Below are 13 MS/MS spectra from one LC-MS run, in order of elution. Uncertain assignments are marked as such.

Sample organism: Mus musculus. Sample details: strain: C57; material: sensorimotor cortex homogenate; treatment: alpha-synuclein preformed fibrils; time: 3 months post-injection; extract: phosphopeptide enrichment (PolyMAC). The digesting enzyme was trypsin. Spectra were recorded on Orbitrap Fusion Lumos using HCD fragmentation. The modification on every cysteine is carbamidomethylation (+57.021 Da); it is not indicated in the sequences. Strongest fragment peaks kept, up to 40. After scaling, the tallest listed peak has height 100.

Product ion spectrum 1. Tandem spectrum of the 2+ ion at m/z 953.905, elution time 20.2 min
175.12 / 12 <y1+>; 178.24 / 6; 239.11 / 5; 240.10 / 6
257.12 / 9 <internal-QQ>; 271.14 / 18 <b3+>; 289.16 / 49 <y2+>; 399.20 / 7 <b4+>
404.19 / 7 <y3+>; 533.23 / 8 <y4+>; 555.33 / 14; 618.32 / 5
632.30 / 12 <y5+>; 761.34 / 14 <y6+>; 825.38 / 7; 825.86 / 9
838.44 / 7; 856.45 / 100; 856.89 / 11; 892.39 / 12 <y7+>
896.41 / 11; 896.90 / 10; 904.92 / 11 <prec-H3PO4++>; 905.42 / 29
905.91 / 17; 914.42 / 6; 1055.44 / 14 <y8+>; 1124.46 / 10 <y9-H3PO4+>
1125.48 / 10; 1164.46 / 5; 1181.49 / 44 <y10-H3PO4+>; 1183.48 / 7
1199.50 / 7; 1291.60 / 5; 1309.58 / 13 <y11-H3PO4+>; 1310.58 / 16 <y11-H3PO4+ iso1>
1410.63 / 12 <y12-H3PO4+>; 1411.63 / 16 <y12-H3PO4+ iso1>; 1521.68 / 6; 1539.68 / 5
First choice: AAQQTKGS[+79.9663]YMEVEDNR
Confidence in the match: 0.99
Organism: Mus musculus

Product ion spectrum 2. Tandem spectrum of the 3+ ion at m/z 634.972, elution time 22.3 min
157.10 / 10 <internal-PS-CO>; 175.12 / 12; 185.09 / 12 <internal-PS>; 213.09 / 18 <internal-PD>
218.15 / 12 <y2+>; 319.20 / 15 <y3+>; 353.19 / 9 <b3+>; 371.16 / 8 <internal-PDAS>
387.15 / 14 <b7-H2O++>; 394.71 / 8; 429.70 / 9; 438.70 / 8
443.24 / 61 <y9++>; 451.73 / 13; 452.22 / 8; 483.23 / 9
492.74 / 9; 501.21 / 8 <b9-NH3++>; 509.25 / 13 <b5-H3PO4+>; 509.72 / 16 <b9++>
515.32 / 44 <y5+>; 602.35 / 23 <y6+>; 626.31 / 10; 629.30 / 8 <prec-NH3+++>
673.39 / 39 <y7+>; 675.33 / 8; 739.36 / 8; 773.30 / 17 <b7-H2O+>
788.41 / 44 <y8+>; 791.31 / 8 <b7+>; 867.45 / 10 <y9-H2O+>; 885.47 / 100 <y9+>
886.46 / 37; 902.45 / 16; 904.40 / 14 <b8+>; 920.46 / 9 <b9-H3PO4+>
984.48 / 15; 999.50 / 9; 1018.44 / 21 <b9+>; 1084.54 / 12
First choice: KSHSS[+79.9663]PSLNPDASPVTAK
Confidence in the match: 0.70
Other possibilities: KSHS[+79.9663]SPSLNPDASPVTAK (0.25)
Organism: Mus musculus

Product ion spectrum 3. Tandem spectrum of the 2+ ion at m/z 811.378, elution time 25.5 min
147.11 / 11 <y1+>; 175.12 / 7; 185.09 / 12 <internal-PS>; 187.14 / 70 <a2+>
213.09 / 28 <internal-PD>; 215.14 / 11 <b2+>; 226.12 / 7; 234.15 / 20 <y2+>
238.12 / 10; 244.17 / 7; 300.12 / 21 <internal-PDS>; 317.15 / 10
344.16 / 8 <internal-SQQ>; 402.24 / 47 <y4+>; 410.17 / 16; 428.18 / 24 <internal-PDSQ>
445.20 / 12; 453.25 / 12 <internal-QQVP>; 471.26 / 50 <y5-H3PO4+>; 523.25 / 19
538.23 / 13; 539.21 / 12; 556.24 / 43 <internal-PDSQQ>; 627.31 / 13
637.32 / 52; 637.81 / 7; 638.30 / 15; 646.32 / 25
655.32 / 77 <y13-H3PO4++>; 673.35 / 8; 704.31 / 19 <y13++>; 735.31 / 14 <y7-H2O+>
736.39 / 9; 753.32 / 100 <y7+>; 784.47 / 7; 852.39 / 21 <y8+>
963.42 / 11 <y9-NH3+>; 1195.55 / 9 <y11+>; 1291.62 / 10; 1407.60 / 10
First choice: TLPDSQQVPSS[+79.9663]PASK
Confidence in the match: 0.95
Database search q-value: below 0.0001
Organism: Mus musculus

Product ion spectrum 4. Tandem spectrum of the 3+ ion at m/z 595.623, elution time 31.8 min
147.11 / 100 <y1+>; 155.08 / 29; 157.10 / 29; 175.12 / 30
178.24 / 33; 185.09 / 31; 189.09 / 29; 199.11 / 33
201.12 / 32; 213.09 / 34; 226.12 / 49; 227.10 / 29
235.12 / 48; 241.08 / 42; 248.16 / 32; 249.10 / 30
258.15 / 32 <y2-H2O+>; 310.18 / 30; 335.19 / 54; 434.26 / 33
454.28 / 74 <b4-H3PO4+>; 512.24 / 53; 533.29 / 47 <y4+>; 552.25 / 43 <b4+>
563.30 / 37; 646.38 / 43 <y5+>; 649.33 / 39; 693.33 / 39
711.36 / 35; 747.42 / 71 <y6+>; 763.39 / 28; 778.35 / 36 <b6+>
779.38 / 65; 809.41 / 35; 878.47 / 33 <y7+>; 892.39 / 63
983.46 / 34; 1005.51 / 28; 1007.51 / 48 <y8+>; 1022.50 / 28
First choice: TRIT[+79.9663]PEEMTLKEEK
Confidence in the match: 0.60
Other possibilities: T[+79.9663]RITPEEMTLKEEK (0.35)
Organism: Mus musculus

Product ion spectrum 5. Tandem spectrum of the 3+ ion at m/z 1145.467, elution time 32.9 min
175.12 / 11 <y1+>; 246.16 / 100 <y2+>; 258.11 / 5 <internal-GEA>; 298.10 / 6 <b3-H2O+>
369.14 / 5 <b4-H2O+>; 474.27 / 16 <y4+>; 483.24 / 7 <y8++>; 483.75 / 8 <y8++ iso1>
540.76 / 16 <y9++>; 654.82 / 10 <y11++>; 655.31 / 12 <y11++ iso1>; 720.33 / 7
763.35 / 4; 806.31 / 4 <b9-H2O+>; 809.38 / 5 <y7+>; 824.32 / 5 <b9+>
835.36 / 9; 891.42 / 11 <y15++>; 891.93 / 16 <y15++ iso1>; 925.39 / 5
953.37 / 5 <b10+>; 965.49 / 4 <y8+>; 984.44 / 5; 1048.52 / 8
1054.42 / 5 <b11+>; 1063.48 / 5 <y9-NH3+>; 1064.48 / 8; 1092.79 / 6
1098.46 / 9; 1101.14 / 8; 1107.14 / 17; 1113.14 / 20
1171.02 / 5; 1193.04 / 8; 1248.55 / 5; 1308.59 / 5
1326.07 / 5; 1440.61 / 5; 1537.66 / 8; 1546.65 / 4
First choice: EGEAAGGDHETES[+79.9663]TSDKETDIDDRYGDLDAR
Confidence in the match: 0.30
Other possibilities: EGEAAGGDHETESTS[+79.9663]DKETDIDDRYGDLDAR (0.30); EGEAAGGDHETEST[+79.9663]SDKETDIDDRYGDLDAR (0.15); EGEAAGGDHET[+79.9663]ESTSDKETDIDDRYGDLDAR (0.10)
Organism: Mus musculus

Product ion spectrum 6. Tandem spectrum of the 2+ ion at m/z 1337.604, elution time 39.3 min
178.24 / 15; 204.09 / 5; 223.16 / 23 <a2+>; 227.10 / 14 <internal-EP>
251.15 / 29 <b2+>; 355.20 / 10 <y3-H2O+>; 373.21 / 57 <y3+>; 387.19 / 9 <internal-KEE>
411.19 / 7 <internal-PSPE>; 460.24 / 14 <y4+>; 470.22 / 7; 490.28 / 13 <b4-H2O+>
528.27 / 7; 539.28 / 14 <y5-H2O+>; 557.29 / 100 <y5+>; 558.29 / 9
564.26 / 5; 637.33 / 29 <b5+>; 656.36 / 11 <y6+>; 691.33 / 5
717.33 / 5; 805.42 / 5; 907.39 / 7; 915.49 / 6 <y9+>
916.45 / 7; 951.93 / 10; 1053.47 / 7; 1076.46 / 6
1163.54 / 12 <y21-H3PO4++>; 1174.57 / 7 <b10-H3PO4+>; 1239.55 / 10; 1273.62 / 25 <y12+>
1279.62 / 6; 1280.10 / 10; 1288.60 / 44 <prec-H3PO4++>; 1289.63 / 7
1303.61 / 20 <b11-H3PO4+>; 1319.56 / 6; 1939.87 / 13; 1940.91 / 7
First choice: HIKEEPLS[+79.9663]EEEPCTSTAVPSPEK
Confidence in the match: 0.90
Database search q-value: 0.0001
Organism: Mus musculus

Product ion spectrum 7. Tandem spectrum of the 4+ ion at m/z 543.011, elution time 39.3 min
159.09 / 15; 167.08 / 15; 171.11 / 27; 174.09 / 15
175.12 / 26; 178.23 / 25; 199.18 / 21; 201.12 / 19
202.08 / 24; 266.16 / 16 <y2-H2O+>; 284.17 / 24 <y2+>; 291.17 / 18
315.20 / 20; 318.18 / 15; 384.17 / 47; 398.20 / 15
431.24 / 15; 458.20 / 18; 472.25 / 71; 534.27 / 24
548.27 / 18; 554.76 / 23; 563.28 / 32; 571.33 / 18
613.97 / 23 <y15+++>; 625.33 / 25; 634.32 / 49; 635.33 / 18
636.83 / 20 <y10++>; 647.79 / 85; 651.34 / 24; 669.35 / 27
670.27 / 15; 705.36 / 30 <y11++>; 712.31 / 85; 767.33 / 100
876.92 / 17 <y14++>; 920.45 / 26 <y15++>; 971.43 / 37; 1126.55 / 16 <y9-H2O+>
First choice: GASNSDDIHKEDFNELLHK
Confidence in the match: 0.90
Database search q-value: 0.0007
Organism: Mus musculus

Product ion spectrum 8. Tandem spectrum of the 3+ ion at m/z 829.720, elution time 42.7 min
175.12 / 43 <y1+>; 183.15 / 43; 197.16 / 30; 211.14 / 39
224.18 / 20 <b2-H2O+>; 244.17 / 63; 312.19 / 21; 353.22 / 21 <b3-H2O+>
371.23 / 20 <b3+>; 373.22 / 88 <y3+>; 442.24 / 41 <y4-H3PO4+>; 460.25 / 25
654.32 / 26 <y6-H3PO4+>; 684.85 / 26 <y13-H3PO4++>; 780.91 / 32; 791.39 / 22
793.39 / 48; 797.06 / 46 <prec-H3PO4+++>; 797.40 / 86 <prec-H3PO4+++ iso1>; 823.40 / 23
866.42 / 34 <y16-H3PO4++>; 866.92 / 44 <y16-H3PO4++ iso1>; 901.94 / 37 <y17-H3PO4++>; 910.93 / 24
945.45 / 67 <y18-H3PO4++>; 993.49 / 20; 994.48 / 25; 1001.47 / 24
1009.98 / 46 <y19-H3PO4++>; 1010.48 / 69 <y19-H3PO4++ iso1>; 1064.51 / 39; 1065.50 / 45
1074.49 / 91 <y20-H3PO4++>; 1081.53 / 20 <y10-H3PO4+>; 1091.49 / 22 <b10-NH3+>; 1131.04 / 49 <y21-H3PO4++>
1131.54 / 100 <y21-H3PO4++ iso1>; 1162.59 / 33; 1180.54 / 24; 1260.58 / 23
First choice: KLEESASFESLSPSSRPDS[+79.9663]PTR
Confidence in the match: 0.90
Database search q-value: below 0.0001
Organism: Mus musculus

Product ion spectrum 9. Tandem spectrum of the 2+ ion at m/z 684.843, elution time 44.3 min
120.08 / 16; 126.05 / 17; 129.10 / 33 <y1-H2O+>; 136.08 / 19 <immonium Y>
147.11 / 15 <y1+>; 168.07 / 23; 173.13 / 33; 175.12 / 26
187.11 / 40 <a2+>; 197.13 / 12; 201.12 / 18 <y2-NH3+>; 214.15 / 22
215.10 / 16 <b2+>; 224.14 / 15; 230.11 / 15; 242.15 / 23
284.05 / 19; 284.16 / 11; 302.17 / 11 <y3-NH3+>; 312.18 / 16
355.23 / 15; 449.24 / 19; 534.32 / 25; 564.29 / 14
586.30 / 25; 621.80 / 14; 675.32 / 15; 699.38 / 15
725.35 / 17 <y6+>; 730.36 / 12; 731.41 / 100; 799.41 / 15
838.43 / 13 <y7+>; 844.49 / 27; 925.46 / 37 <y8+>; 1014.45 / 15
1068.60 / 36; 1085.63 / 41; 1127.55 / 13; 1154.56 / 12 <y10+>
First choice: DVTQSLENYTAK
Confidence in the match: 0.90
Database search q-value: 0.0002
Organism: Mus musculus

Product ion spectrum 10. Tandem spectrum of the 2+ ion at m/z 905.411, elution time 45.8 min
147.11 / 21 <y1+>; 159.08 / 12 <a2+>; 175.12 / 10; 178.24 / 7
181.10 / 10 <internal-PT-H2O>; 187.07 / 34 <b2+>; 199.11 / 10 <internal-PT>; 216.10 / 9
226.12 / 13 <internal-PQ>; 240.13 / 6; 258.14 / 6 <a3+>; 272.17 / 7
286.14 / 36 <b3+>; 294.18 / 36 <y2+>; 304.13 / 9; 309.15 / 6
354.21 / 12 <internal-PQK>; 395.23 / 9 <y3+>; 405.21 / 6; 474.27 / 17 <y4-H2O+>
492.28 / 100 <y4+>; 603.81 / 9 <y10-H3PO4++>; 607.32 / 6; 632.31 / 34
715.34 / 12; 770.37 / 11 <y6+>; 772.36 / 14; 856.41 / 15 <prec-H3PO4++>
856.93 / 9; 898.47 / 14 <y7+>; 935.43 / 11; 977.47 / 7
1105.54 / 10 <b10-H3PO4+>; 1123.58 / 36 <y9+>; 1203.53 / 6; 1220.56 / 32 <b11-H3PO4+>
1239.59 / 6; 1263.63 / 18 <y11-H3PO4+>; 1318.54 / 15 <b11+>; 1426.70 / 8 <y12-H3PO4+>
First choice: DAVYGT[+79.9663]PQKYDPTFK
Confidence in the match: 0.99
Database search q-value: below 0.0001

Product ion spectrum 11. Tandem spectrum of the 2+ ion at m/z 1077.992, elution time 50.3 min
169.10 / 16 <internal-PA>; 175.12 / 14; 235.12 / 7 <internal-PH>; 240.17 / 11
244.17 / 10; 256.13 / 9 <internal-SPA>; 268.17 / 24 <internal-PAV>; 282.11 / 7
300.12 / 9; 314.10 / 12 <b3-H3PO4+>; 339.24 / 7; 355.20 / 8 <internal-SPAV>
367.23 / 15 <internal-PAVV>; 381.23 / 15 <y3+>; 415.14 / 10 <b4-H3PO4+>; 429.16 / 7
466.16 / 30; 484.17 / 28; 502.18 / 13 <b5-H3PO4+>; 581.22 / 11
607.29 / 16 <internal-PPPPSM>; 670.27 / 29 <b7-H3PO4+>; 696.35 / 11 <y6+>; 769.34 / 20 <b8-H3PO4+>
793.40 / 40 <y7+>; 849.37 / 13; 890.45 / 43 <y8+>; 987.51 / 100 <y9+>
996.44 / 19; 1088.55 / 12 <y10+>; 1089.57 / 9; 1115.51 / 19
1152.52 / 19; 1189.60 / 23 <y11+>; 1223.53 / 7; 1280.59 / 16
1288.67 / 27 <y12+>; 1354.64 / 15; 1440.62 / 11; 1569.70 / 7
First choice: [+42.0106]-S[+79.9663]SDTSPAVVTTPPPPSMPHK
Confidence in the match: 0.40
Other possibilities: [+42.0106]-SSDTS[+79.9663]PAVVTTPPPPSMPHK (0.30); [+42.0106]-SS[+79.9663]DTSPAVVTTPPPPSMPHK (0.15); [+42.0106]-SSDT[+79.9663]SPAVVTTPPPPSMPHK (0.15)
Organism: Mus musculus

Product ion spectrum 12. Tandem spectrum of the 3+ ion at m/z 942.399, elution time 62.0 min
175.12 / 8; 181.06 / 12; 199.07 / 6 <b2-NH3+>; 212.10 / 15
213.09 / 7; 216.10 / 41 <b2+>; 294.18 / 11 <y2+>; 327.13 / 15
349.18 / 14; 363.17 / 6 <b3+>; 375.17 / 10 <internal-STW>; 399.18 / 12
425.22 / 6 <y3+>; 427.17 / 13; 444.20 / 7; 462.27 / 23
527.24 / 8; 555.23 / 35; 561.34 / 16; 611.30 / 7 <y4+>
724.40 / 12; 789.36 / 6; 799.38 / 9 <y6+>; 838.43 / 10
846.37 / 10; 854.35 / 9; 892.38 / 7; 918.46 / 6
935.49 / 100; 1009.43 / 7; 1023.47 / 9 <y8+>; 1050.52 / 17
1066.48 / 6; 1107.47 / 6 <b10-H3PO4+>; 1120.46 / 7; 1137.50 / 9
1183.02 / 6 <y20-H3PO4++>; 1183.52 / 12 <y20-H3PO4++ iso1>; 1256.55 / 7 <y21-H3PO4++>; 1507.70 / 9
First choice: SQFSESESRS[+79.9663]PLEEESHSTWMFK
Confidence in the match: 0.50
Other possibilities: SQFSES[+79.9663]ESRSPLEEESHSTWMFK (0.15); SQFSESES[+79.9663]RSPLEEESHSTWMFK (0.10); SQFS[+79.9663]ESESRSPLEEESHSTWMFK (0.10)

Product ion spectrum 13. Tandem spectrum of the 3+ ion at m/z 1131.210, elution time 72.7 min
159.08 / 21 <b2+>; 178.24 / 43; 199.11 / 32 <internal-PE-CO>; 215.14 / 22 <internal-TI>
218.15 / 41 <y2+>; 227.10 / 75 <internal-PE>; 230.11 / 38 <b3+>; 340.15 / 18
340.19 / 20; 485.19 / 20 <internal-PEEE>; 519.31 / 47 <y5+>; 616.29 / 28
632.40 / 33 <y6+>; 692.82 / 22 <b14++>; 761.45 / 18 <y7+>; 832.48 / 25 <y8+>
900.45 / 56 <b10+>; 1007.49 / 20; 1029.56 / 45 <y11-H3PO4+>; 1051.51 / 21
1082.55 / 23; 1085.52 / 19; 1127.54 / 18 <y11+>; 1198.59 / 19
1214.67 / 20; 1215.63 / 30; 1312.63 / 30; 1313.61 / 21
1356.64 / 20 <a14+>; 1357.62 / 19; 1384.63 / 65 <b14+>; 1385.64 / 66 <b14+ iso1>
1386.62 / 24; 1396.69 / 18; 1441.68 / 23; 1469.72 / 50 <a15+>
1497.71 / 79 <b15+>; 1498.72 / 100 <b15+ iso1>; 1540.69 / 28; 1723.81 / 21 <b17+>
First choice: TGAAGDSLARPEEELPEIENGQGS[+79.9663]AAEISTIAK
Confidence in the match: 0.90
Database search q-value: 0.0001
Organism: Mus musculus